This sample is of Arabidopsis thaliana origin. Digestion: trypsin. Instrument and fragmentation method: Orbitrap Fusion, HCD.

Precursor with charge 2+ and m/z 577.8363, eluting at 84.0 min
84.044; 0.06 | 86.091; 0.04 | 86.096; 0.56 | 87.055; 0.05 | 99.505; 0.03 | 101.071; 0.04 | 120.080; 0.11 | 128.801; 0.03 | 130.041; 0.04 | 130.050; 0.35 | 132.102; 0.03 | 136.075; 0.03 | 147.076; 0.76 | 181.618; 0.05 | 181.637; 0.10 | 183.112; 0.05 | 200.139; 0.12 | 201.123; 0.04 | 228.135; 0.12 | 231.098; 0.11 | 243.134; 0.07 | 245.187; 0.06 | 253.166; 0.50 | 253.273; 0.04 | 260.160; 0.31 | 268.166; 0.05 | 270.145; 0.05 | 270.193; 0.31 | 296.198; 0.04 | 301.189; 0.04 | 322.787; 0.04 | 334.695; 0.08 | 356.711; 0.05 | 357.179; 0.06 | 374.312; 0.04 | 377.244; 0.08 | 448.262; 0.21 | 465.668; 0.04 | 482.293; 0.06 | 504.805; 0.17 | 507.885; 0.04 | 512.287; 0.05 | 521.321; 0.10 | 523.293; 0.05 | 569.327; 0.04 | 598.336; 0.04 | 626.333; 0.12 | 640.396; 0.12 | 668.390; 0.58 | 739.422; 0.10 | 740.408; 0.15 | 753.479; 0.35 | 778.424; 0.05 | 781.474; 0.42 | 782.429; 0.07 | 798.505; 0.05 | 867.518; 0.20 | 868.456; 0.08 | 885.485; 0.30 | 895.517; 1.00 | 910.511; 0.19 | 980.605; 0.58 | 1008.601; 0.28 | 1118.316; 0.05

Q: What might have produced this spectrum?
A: IRPPGFINLQ
Probability correct: 99%

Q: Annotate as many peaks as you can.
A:
b8: 895.517
y1: 147.076
a9: 980.605
b6: 668.390
Imm-L/I: 86.096
b2-NH3: 253.166
b7: 781.474
a7: 753.479
y1-NH3: 130.050
y2: 260.160
b2: 270.193
y8: 885.485
b9: 1008.601
b8++: 448.262
a8: 867.518
b9++: 504.805
internal PPGFIN: 626.333
internal IN-CO: 200.139
a6: 640.396
internal IN: 228.135
Imm-F: 120.080
b5: 521.321
y8-NH3: 868.456
b6++: 334.695
y2-NH3: 243.134
y3-NH3: 357.179
Imm-Q-NH3: 84.044
Imm-N: 87.055
internal PPGFI: 512.287
precursor-NH3++: 569.327
Imm-Q: 101.071